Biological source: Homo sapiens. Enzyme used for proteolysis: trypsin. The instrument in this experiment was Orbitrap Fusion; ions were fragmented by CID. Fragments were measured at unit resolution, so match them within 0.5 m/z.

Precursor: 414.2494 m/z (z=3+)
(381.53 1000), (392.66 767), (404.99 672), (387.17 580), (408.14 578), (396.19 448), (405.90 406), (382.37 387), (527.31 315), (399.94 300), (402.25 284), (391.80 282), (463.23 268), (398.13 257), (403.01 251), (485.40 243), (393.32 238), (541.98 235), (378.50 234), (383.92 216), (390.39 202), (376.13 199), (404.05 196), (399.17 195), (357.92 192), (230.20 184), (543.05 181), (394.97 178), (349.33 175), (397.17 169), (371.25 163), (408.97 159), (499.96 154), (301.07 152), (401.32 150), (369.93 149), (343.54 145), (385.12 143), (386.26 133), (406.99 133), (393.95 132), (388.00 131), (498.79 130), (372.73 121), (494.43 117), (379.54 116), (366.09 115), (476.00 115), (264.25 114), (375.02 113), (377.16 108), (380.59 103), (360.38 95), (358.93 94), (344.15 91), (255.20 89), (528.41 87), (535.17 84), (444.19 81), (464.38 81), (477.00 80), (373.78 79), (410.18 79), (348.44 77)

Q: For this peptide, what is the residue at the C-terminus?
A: It is arginine (R).

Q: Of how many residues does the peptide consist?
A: The peptide is 9 residues long.

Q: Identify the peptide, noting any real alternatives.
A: {"[TMT6plex]-RQSLPASPR": "high"}

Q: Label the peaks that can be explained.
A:
527.31  y5
485.40  b7++
357.92  b4++
264.25  y5++
528.41  y5 isotope